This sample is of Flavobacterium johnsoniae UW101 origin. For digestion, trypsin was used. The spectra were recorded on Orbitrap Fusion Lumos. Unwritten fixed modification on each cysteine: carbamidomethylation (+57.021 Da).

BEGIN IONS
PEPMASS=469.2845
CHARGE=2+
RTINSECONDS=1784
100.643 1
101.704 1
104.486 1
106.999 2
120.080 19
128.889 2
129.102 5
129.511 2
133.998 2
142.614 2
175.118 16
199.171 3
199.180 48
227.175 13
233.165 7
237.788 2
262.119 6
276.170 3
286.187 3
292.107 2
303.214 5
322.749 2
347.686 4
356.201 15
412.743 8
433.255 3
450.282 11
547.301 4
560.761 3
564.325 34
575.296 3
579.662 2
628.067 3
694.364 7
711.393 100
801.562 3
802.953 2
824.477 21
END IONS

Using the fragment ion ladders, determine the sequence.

The precursor ion (m/z 469.2845, charge 2+) has a neutral mass of 936.554 Da.

Reading the y ions from the C-terminus, with water plus a proton (19.018) as the start:
y1 175.118: +156.100 = R
y2 303.214: +128.096 = K
y3 450.282: +147.068 = F
y4 564.325: +114.043 = N
y5 711.393: +147.068 = F
y6 824.477: +113.084 = L/I
From the last y ion up to MH+: 113.08 = L/I

Calculated mass 936.555 Da; matched peptide LLFNFKR. These steps cannot tell L from I.

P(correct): 0.99
Annotated peaks: {"y1": 175.118, "y2": 303.214, "y3": 450.282, "y4": 564.325, "y5": 711.393, "y5^2+": 356.201, "y6": 824.477, "y6^2+": 412.743, "b2": 227.175, "y2-NH3": 286.187, "y3-NH3": 433.255, "y4-NH3": 547.301, "y5-NH3": 694.364, "y5-NH3^2+": 347.686, "a2": 199.180, "int. FN": 262.119, "int. FK": 276.170, "imm(F)": 120.080}